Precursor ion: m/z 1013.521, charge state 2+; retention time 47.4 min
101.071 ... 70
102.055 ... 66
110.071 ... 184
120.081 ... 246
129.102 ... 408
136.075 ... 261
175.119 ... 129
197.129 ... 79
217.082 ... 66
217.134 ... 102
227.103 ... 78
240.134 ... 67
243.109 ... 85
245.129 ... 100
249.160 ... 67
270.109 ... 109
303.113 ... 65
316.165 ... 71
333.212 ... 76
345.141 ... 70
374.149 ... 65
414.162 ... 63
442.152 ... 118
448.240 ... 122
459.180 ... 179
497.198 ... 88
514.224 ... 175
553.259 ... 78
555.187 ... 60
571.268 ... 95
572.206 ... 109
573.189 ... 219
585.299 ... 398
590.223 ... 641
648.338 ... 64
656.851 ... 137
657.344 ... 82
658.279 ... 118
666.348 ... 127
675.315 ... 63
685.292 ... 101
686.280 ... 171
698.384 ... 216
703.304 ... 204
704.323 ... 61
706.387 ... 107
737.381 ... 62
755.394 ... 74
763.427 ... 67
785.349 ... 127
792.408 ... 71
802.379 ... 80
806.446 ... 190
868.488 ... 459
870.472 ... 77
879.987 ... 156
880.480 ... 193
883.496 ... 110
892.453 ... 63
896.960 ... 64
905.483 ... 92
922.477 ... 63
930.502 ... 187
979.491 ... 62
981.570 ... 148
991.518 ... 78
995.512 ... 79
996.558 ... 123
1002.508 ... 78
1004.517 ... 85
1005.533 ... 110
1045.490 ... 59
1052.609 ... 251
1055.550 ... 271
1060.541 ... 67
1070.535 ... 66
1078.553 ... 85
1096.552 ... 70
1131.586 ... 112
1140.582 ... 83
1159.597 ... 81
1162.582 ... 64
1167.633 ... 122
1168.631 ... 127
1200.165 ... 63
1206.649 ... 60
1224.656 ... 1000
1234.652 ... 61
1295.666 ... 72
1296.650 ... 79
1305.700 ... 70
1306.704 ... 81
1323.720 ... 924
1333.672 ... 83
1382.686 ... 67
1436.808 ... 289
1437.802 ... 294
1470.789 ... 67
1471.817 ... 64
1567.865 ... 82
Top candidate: DTAGNMIVGDAIGLIHDSVK (very high, 99%)
Mods: none
Formula: C86H144N24O30S
Intensity explained: 57%
Cleavages seen: 14 of 19
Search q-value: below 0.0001
Protein's organism: Akkermansia muciniphila
Precursor neutral mass: 2025.027 Da
Order taken from the database: D1-T2, A3-G4, G13-L14, S18-K20
Peak assignments: 1224.66 = y12, 1323.72 = y13, 590.22 = b6, 868.49 = y8, 129.10 = y1-H2O, 585.30 = y5, 1437.80 = y14 isotope, 1436.81 = y14, 1052.61 = y10, 573.19 = b6-NH3, 698.38 = y6, 703.30 = b7, 110.07 = immonium H, 459.18 = b5, 686.28 = b7-NH3, 981.57 = y9, 785.35 = b8-NH3, 1168.63 = y11 isotope, 448.24 = y4, 1167.63 = y11, 442.15 = b5-NH3, 270.11 = b3-H2O, 572.21 = b6-H2O, 685.29 = b7-H2O, 905.48 = y18++, 243.11 = internal AGN, 1004.52 = precursor-H2O++, 1567.87 = y15, 1306.70 = y13-NH3, 802.38 = b8, 333.21 = y3, 1305.70 = y13-H2O, 345.14 = b4, 217.08 = b2, 374.15 = internal AGNM, 303.11 = internal GNM, 896.96 = y18-NH3++, 675.32 = a7, 1206.65 = y12-H2O

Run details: This one is from Akkermansia muciniphila ATCC BAA-835. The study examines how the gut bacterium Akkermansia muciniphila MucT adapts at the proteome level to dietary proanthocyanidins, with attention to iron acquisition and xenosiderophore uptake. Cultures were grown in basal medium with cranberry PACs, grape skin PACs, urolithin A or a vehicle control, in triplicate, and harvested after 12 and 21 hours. Sample conditions: strain: MucT (ATCC BAA-835); material: cells; medium: basal medium; treatment: vehicle control; time: 21 h. Proteolysis was carried out with trypsin. Instrument and fragmentation method: Orbitrap Exploris 480, HCD.